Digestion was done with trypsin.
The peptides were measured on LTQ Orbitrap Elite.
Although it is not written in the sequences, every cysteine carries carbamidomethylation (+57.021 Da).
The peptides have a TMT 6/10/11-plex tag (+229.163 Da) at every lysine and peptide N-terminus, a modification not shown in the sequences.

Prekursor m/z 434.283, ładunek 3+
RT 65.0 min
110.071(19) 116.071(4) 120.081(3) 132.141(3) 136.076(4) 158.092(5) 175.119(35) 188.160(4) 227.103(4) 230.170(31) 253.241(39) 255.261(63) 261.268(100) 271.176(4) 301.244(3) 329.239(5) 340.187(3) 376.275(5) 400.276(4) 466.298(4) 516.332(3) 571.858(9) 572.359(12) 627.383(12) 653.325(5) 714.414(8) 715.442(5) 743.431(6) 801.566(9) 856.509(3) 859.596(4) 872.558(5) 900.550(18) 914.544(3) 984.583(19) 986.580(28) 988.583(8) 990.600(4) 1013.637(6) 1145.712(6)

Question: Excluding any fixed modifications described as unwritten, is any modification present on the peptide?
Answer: Modifications to report: none.

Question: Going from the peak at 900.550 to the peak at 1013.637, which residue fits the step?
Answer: Delta = 113.087; match: leucine or isoleucine (L/I) (residue mass 113.084).

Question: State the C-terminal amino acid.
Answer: The residue is arginine (R).

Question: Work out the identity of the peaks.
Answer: 175.119 [y1 +R]; 627.383 [y5]; 714.414 [y6 +S]; 900.550 [b4]; 1013.637 [b5 +L]; 158.092 [y1-NH3]; 271.176 [y2-NH3]; 872.558 [a4]; 230.170 [tag ion]

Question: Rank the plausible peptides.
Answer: KSPELLR
How sure: 99%

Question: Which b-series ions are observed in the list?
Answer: b4 and b5.

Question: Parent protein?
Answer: OTU domain-containing protein (MGAL_10B059313, A0A8B6EVV0), residues 1025 to 1031 (not unique: other genes encoding it, 1).